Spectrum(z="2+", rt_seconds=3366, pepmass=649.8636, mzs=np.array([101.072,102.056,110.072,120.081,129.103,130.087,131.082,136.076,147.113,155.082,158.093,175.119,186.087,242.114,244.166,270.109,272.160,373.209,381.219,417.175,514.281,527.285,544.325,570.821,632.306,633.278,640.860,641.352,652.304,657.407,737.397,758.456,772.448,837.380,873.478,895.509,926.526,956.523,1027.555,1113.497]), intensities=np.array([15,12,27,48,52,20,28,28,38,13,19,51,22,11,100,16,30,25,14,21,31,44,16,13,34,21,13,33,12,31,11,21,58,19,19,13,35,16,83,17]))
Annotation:
- y1 +K, 147.113
- y3 +PE, 373.209
- y5 +PG, 527.285
- b6, 772.448
- b8 +PG, 926.526
- y1-H2O, 129.103
- y1-NH3, 130.087
- prec-H2O++, 640.860
- prec-NH3++, 641.352
- Imm-Q, 101.072
- Imm-E, 102.056
- Imm-F, 120.081
Ranked matches: {"RIIQFNPGPEK": 0.60}

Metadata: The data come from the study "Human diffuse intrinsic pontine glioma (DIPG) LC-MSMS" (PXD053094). Sample organism: Homo sapiens. The sample: material: anti-Flag immunoprecipitate from whole-cell lysate; extract: Flag affinity pull-down, SDS-PAGE gel bands. Protease used: trypsin. The instrument in this experiment was Q Exactive HF; ions were fragmented by HCD.